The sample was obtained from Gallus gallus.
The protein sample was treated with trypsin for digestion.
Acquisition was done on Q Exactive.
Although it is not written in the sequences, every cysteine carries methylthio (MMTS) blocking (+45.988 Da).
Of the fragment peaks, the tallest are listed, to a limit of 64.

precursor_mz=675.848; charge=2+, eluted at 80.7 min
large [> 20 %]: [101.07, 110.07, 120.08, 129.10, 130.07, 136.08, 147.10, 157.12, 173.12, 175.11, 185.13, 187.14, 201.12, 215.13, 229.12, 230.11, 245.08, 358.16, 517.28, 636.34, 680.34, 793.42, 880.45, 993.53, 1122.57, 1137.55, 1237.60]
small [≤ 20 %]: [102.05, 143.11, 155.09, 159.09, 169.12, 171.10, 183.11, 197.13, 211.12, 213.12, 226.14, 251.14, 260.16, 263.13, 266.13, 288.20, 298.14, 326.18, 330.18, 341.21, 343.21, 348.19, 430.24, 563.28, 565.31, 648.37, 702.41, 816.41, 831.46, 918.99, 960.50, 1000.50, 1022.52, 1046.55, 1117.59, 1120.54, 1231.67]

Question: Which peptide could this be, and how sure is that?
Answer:
1. IDELSLYSSPAR 0.99

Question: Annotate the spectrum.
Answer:
y3 343.21
y4 430.24
y5 517.28
y6 680.34
y7 793.42
y8 880.45
y9 993.53
y10 1122.57
y11 1237.60
b2 229.12
b3 358.16
y3-NH3 326.18
b7-H2O 816.41
a2 201.12
E immonium 102.05
Y immonium 136.08

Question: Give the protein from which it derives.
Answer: MICOS complex subunit (APOO, A0A8V0XJD6), residues 58 to 69.